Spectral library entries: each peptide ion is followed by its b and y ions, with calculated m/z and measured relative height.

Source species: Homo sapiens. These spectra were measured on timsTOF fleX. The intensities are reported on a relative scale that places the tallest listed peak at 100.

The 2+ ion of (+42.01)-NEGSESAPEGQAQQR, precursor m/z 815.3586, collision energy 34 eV
303.178(10) <y2>
431.236(30) <y3>
502.273(25) <y4>
630.332(18) <y5>
687.353(22) <y6>
816.396(17) <y7>
913.449(100) <y8>
984.486(9) <y9>
1071.518(20) <y10>
1128.444(21) <b11>

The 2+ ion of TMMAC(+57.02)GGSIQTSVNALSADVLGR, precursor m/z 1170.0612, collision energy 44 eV
435.173(81) <b4>
559.320(73) <y5>
595.204(52) <b5>
630.357(53) <y6>
709.247(35) <b7>
717.389(40) <y7>
830.473(54) <y8>
909.363(19) <b9>
1015.553(100) <y10>
1037.421(38) <b10>
1114.621(8) <y11>
1201.654(25) <y12>

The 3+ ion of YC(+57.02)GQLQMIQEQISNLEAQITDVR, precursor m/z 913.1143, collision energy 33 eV
274.187(79) <y2>
389.214(14) <y3>
490.262(64) <y4>
603.346(69) <y5>
622.265(54) <b5>
731.405(49) <y6>
750.324(35) <b6>
802.442(60) <y7>
808.418(26) <y14++>
872.447(51) <y15++>
881.364(30) <b7>
931.484(55) <y8>
994.448(41) <b8>
994.510(67) <y17++>
1044.568(39) <y9>
1058.539(9) <y18++>
1122.507(39) <b9>
1158.611(17) <y10>
1207.621(100) <y21++>
1245.643(31) <y11>
1358.727(52) <y12>
1379.608(43) <b11>
1492.692(38) <b12>

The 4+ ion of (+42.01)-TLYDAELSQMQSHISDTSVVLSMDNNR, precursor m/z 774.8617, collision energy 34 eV
325.140(24) <y5++>
403.205(26) <y3>
425.198(20) <y7++>
474.732(29) <y8++>
518.232(29) <y4>
649.272(50) <y5>
719.336(8) <y13++>
736.304(100) <y6>
775.878(14) <y14++>
849.388(39) <y7>
931.417(17) <b16++>
935.436(17) <b8>
948.457(19) <y8>
1047.525(6) <y9>
1063.494(29) <b9>
1074.991(17) <b19++>
1125.018(5) <y20++>

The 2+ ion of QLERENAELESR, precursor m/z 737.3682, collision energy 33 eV
262.151(61) <y2>
391.194(100) <y3>
504.278(50) <y4>
633.320(95) <y5>
704.357(59) <y6>
770.379(33) <b6>
841.416(47) <b7>
970.459(65) <b8>
1212.585(56) <b10>
1299.618(10) <b11>

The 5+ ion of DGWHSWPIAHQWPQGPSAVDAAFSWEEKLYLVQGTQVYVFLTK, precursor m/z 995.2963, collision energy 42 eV
248.160(18) <y2>
361.245(37) <y3>
496.194(42) <b4>
499.289(32) <y8++>
508.313(29) <y4>
549.813(97) <y9++>
607.381(51) <y5>
642.353(62) <y11++>
658.302(76) <b11++>
691.888(56) <y12++>
751.342(45) <b12++>
770.445(48) <y6>
863.897(100) <b14++>
869.513(60) <y7>
892.408(47) <b15++>
950.551(35) <y16++>
984.450(21) <b17++>
997.572(32) <y8>
1019.969(42) <b18++>
1069.503(45) <b19++>
1079.593(11) <y18++>
1098.619(26) <y9>
1127.017(48) <b20++>
1155.641(52) <y10>
1162.535(32) <b21++>
1172.633(32) <y19++>
1187.538(33) <b10>
1198.054(37) <b22++>
1216.149(42) <y20++>
1283.699(31) <y11>
1289.683(28) <y21++>
1315.104(29) <b24++>
1325.202(47) <y22++>
1382.768(27) <y12>
1408.144(34) <b25++>
1418.234(41) <y24++>

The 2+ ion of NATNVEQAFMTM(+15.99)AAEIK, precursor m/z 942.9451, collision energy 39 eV
287.135(80) <b3>
401.178(34) <b4>
757.348(14) <b7>
828.385(65) <b8>
975.453(100) <b9>
1128.543(84) <y10>
1256.601(45) <y11>
1385.644(100) <y12>

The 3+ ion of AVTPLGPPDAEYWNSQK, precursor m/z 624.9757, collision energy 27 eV
272.160(67) <b3>
362.203(85) <y3>
413.198(34) <y6++>
476.246(54) <y4>
539.319(58) <b6>
662.326(100) <y5>
667.804(31) <y11++>
696.315(37) <y12++>
801.383(94) <y14++>
825.389(48) <y6>
848.451(64) <b9>
851.907(99) <y15++>
901.441(33) <y16++>
919.488(56) <b10>
954.432(24) <y7>
1048.531(41) <b11>
1140.496(41) <y9>
1211.594(9) <b12>
1237.548(51) <y10>

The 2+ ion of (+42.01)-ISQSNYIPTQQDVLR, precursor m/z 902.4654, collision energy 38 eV
288.203(8) <y2>
387.271(6) <y3>
458.225(9) <b4>
502.298(6) <y4>
572.267(32) <b5>
630.357(8) <y5>
735.331(47) <b6>
758.416(8) <y6>
848.415(88) <b7>
859.463(10) <y7>
945.468(5) <b8>
956.516(100) <y8>
1046.515(5) <b9>
1069.600(10) <y9>
1174.574(3) <b10>
1232.663(11) <y10>
1302.632(6) <b11>
1629.812(7) <b14>

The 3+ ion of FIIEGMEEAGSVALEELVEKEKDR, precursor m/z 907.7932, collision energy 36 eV
261.160(41) <b2>
374.244(32) <b3>
503.286(49) <b4>
560.308(12) <b5>
691.348(23) <b6>
729.894(52) <y12++>
820.391(26) <b7>
851.455(46) <y15++>
886.973(28) <y16++>
1016.016(59) <y18++>
1020.471(49) <b9>
1081.536(39) <y19++>
1110.047(34) <y20++>
1152.569(14) <b21++>
1174.568(56) <y21++>
1231.110(100) <y22++>
1387.743(30) <y11>

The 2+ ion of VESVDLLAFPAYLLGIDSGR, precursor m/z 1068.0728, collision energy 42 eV
319.172(38) <y3>
415.219(26) <b4>
434.199(32) <y4>
530.246(23) <b5>
547.283(24) <y5>
604.305(40) <y6>
643.330(29) <b6>
717.389(19) <y7>
756.414(100) <b7>
827.451(47) <b8>
830.473(20) <y8>
974.519(59) <b9>
993.536(15) <y9>
1064.573(16) <y10>
1142.609(22) <b11>
1161.626(41) <y11>
1305.672(8) <b12>
1308.695(56) <y12>
1379.732(28) <y13>
1418.757(10) <b13>

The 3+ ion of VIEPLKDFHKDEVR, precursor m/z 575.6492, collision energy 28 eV
213.160(39) <b2>
274.187(29) <y2>
342.202(32) <b3>
392.209(40) <y6++>
403.230(16) <y3>
439.255(33) <b4>
465.743(44) <y7++>
518.257(48) <y4>
587.304(56) <y9++>
604.345(53) <b10++>
643.846(52) <y10++>
646.352(30) <y5>
692.373(100) <y11++>
726.380(31) <b12++>
756.894(40) <y12++>
783.411(25) <y6>
795.461(48) <b7>
813.436(38) <y13++>
930.479(33) <y7>
1045.506(23) <y8>
1173.601(17) <y9>

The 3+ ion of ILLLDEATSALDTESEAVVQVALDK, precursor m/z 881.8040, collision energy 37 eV
375.224(36) <y3>
446.261(86) <y4>
545.329(83) <y5>
568.370(71) <b5>
673.388(27) <y6>
697.413(61) <b6>
768.450(51) <b7>
772.456(93) <y7>
808.923(100) <y15++>
869.498(14) <b8>
871.525(51) <y8>
887.957(89) <y17++>
942.562(58) <y9>
1027.567(53) <b10>
1071.604(32) <y10>
1096.034(52) <y21++>
1140.651(43) <b11>
1152.576(97) <y22++>
1158.636(97) <y11>
1255.678(22) <b12>
1485.768(63) <b14>

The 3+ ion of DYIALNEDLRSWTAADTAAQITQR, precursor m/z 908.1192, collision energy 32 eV
404.225(58) <y3>
463.219(84) <b4>
537.781(62) <y10++>
576.303(49) <b5>
645.368(59) <y5>
716.405(51) <y6>
716.863(87) <y13++>
760.379(38) <y14++>
787.442(54) <y7>
789.383(59) <b13++>
838.429(100) <y15++>
860.420(59) <b15++>
888.490(38) <y8>
934.415(30) <b8>
968.458(81) <b17++>
1003.517(20) <y9>
1003.976(47) <b18++>
1039.495(49) <b19++>
1047.499(27) <b9>
1074.027(56) <y19++>
1074.554(48) <y10>
1103.524(48) <b20++>
1130.569(43) <y20++>
1145.591(36) <y11>
1160.066(17) <b21++>
1166.088(54) <y21++>
1203.600(50) <b10>
1210.590(36) <b22++>
1246.639(36) <y12>